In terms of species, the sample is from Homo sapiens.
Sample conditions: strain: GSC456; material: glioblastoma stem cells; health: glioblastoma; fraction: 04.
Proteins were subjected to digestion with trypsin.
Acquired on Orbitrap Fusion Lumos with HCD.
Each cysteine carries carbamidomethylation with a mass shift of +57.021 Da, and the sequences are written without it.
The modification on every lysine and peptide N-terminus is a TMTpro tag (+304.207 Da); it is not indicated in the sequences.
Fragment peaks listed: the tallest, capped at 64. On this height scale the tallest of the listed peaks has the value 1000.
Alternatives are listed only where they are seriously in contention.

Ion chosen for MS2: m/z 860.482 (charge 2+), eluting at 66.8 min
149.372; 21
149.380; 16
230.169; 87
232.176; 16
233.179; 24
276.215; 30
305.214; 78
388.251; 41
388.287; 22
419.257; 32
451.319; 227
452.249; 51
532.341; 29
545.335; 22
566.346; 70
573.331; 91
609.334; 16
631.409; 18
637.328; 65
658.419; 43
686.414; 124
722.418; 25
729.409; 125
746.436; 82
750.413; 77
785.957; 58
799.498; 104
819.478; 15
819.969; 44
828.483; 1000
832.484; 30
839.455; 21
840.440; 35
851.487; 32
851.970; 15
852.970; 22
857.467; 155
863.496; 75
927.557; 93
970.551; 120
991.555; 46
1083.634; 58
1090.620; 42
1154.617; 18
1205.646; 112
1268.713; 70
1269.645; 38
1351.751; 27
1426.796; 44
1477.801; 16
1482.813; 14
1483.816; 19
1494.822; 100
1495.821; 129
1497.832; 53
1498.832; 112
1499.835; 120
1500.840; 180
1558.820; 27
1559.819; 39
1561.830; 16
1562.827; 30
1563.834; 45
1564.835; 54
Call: M[Oxidation]GQIIQYDK
Match confidence: near certain, 99%
Modified residues: oxidation on M1
Calculated monoisotopic mass: 1718.9522 Da
Cleavages seen: 7 of 8
Organism: Homo sapiens
Measured neutral mass: 1718.949 Da
Residues the ladder does not order: G2-Q3
Marked peaks: 451.32 [y1]; 566.35 [y2]; 729.41 [y3]; 857.47 [y4]; 970.55 [y5]; 1083.63 [y6]; 1268.71 [y8]; 452.25 [b1]; 637.33 [b3]; 750.41 [b4]; 863.50 [b5]; 991.56 [b6]; 1154.62 [b7]; 1269.65 [b8]; 839.46 [y4-H2O]; 840.44 [y4-NH3]; 573.33 [b3-CH4SO]; 686.41 [b4-CH4SO]; 799.50 [b5-CH4SO]; 927.56 [b6-CH4SO]; 1090.62 [b7-CH4SO]; 1205.65 [b8-CH4SO]; 609.33 [a3]; 722.42 [a4]; 828.48 [p-CH4SO++]; 851.97 [p-NH3++]; 305.21 [cleaved tag]